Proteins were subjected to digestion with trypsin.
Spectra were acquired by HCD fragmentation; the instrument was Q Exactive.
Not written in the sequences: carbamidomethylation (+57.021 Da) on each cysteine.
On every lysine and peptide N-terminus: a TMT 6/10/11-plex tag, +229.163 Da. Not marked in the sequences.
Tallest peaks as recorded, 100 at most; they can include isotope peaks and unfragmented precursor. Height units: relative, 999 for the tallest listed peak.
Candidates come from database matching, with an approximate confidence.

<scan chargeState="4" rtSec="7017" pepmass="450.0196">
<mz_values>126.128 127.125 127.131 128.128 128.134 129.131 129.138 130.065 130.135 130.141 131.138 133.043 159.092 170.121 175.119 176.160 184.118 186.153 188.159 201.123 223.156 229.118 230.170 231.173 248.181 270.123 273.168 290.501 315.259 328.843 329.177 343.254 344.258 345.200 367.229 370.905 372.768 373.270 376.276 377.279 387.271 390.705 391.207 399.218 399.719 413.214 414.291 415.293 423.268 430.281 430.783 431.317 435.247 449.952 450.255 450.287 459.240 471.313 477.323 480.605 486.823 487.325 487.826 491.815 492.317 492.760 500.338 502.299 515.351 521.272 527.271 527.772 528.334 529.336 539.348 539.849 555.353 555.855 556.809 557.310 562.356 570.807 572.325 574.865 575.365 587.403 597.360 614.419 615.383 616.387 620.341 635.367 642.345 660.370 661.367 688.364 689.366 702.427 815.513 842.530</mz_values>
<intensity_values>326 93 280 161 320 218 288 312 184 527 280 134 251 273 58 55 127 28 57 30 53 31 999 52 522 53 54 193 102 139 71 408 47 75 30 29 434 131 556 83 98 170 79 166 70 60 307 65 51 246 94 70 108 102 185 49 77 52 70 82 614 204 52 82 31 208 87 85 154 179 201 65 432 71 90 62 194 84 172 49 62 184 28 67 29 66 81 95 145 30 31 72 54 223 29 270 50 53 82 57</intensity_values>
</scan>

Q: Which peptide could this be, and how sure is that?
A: {"LANCHLDLVRK": 0.99}

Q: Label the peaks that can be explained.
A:
126.128 reporter ion
127.125 reporter ion
127.131 reporter ion
128.128 reporter ion
128.134 reporter ion
129.131 reporter ion
129.138 reporter ion
130.135 reporter ion
130.141 reporter ion
131.138 reporter ion
133.043 C(cam) immonium
230.170 tag ion
231.173 tag ion iso1
315.259 a1
343.254 b1
344.258 b1 iso1
372.768 y4++
373.270 y4++ iso1
376.276 y1
377.279 y1 iso1
413.214 b5++
414.291 b2
415.293 b2 iso1
430.281 y5++
430.783 y5++ iso1
486.823 y6++
487.325 y6++ iso1
487.826 y6++ iso2
500.338 a3
515.351 y2-NH3
527.271 b7++
527.772 b7++ iso1
528.334 b3
529.336 b3 iso1
555.353 y7++
555.855 y7++ iso1
614.419 y3-NH3
635.367 y8++
660.370 a4
688.364 b4
689.366 b4 iso1
842.530 y5-NH3

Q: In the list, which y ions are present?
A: y1, y4, y5, y6, y7 and y8.